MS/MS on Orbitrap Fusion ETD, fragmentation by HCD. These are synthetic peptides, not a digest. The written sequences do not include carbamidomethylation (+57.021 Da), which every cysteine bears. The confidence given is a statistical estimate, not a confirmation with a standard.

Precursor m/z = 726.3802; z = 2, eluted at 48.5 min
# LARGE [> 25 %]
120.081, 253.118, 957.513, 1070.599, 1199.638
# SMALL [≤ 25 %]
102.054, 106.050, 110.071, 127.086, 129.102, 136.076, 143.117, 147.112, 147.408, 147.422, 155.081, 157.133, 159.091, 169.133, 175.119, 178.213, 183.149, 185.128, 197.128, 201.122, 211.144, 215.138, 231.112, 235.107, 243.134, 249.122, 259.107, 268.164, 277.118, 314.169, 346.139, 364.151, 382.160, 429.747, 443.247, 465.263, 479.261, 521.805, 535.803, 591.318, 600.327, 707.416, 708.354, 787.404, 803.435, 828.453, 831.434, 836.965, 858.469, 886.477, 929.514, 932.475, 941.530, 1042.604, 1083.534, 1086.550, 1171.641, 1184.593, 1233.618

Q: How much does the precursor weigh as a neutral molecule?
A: The value is 1450.746 Da, the product of (m/z − 1.00728) and 2.

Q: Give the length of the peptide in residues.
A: Residues: 13.

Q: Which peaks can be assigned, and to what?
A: 106.050 is y1 | 253.118 is y2 | 382.160 is y3 | 1184.593 is y10 | 155.081 is b2 | 268.164 is b3 | 787.404 is b7 | 886.477 is b8 | 957.513 is b9 | 479.261 is b9 2+ | 1070.599 is b10 | 535.803 is b10 2+ | 1199.638 is b11 | 600.327 is b11 2+ | 235.107 is y2-H2O | 364.151 is y3-H2O | 591.318 is b11-H2O 2+ | 127.086 is a2 | 929.514 is a9 | 1042.604 is a10 | 1171.641 is a11 | 157.133 is int. AI-CO | 183.149 is int. PL-CO | 185.128 is int. AI | 197.128 is int. LT-H2O | 211.144 is int. PL | 215.138 is int. LT | 231.112 is int. TF-H2O | 243.134 is int. IE | 249.122 is int. TF | 259.107 is int. EF-H2O | 277.118 is int. EF | 314.169 is int. AIE | 102.054 is imm. E | 120.081 is imm. F

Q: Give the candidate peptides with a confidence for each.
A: GPLTFRDVAIEFS
Confidence: 99%

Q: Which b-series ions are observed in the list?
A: b2, b3, b7, b8, b9, b10 and b11.

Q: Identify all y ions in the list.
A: y1, y2, y3 and y10.